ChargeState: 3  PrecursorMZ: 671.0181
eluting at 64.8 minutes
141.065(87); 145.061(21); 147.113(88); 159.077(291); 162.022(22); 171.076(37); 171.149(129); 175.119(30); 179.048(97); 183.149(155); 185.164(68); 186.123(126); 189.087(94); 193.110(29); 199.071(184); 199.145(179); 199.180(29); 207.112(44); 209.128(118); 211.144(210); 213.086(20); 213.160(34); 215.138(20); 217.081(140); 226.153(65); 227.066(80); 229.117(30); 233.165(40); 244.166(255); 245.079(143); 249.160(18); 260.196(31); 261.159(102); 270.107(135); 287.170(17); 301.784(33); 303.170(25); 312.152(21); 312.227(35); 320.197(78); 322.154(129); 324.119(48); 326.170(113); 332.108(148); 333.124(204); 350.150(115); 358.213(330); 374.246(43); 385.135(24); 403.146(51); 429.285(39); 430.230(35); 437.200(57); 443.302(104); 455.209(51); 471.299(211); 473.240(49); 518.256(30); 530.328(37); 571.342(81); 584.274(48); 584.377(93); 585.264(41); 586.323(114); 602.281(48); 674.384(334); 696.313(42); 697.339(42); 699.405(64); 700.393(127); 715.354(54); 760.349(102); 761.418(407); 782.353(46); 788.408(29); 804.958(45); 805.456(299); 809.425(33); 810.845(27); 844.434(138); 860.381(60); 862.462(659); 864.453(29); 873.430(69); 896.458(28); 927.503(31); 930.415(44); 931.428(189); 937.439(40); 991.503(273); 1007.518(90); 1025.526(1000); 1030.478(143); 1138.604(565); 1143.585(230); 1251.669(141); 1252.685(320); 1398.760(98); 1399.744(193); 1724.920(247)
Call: ASEDPLFLLYTSGSTGKPK, near certain, 99%
Modifications: none | Molecular formula: C91H143N21O30 | Monoisotopic mass: 2010.0310 Da | Intensity explained: 46% | Cleavages seen: 13 of 18 | Protein: Acetyl-coenzyme A synthetase (SMACR_04207, A0A8S8ZCQ0) | Observed mass: 2010.032 Da
Annotated peaks:
- 141.065: b2-H2O
- 147.113: y1
- 159.077: b2
- 226.153: y2-H2O
- 244.166: y2
- 270.107: b3-H2O
- 287.170: int. TGK
- 326.170: int. DPL
- 332.108: int. SED
- 358.213: int. PLF
- 374.246: int. LFL
- 385.135: b4-H2O
- 403.146: b4
- 429.285: y4
- 471.299: int. PLFL
- 473.240: int. DPLF
- 530.328: y5
- 584.377: int. PLFLL
- 674.384: y7
- 760.349: b7
- 761.418: y8
- 804.958: y15++
- 862.462: y9
- 873.430: b8
- 1007.518: y10-H2O
- 1025.526: y10
- 1138.604: y11
- 1398.760: y13

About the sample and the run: The material is from Sordaria macrospora. The sample: strain: R19027 (wild type); genotype: wild type; genome: PRJNA391581; material: mycelium; time: 7 days; medium: BMM liquid medium; method: trypsin digestion, pH 8. The enzyme used for digestion was trypsin.